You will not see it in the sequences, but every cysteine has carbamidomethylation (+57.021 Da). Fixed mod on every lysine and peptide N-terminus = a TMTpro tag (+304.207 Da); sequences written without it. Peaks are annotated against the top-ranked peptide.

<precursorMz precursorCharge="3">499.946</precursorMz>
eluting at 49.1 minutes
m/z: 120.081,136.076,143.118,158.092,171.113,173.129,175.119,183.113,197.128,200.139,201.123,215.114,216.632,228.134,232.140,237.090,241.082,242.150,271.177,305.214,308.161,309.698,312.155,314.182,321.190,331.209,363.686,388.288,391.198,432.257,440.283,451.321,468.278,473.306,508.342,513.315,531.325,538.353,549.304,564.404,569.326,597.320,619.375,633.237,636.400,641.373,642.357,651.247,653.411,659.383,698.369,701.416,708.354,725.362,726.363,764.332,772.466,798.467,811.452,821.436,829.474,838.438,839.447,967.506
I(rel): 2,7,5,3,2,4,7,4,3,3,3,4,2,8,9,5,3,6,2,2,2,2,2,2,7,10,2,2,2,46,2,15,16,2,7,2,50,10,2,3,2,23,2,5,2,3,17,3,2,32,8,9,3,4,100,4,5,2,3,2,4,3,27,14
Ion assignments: y1+ +R at 175.119, y2+ +G at 232.140, y3+ +V at 331.209, y4+ +T at 432.257, y4++ at 216.632, y5+ +V at 531.325, y6+ +Q at 659.383, y7+ +L at 772.466, b1+ +Y at 468.278, b2+ +E at 597.320, b3+ +E at 726.363, b4+ +L at 839.447, b5+ +Q at 967.506, y1-NH3+ at 158.092, y2-NH3+ at 215.114, y3-NH3+ at 314.182, y5-H2O+ at 513.315, y6-H2O+ at 641.373, y6-NH3+ at 642.357, y6-H2O++ at 321.190, b3-H2O+ at 708.354, b4-H2O+ at 821.436, a1+ at 440.283, a2+ at 569.326, a3+ at 698.369, a4+ at 811.452, int. VT-CO at 173.129, int. VT-H2O at 183.113, int. QV-CO at 200.139, int. VT at 201.123, int. QV at 228.134, int. LQ at 242.150, immonium Y at 136.076, whole tag at 305.214
Rank 1: YEELQVTVGR
Posterior probability: 99%
Modified residues: only the fixed ones | Calculated mass: 1496.8159 Da | Intensity explained: 80% | Bonds covered: 9 of 9 | Species: Homo sapiens | Residues whose order the peaks leave open: none

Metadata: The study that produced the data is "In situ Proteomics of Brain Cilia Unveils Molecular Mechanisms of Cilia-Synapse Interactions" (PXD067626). The biological source of the sample is Mus musculus. Experimental condition: extract: streptavidin-enriched biotinylated proteins; fraction: fraction 6. The digest was prepared with trypsin. Fragmented using HCD.